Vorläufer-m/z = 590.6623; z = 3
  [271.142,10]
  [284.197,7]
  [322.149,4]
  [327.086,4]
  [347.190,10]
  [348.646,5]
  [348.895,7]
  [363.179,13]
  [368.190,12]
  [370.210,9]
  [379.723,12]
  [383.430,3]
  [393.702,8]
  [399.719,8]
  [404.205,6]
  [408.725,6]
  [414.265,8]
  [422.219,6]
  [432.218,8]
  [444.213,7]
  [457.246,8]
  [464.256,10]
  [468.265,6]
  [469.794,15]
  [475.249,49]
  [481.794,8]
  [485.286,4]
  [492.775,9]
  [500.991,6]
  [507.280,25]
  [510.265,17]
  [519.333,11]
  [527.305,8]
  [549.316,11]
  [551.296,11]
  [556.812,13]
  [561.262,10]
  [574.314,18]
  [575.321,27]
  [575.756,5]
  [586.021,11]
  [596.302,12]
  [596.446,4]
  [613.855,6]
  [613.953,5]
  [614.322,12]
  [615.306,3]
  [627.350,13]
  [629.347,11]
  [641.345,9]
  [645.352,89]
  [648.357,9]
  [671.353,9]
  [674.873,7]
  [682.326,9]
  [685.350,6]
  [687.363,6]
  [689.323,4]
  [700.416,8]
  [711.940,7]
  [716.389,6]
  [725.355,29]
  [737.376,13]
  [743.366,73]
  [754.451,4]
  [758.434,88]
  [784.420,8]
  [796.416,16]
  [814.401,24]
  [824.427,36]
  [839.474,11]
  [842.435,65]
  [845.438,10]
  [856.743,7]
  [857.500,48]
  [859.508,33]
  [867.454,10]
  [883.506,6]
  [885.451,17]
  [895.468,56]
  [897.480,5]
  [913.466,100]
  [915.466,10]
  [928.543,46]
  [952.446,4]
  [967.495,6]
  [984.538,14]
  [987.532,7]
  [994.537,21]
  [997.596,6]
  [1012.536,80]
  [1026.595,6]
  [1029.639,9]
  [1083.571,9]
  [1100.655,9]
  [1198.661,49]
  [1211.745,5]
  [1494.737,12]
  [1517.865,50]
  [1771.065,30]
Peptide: EELRSQVAVLAVAGAEK
Assignment confidence: near certain
PTMs: none
Molecular formula: C76H132N22O26
Error: -1.8 ppm
Matched intensity: 54%
Backbone bonds with an ion: 10 of 16
Neutral mass: 1768.965 Da
Ion assignments:
m/z 913.466: b8
m/z 645.352: y7
m/z 758.434: y8
m/z 1012.536: b9
m/z 743.366: b6
m/z 842.435: b7
m/z 895.468: b8-H2O
m/z 475.249: y5
m/z 857.500: y9
m/z 928.543: y10
m/z 824.427: b7-H2O
m/z 725.355: b6-H2O
m/z 994.537: b9-H2O
m/z 574.314: y6
m/z 510.265: b4-H2O
m/z 984.538: a9
m/z 627.350: y7-H2O
m/z 363.179: b6-H2O^2+
m/z 379.723: y8^2+
m/z 347.190: y3
m/z 648.357: b12^2+
m/z 457.246: b8^2+
m/z 284.197: AVL internal
m/z 674.873: b13-H2O^2+
m/z 404.205: y4
m/z 615.306: b5

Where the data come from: Digestion protease: trypsin. The instrument was timsTOF Pro.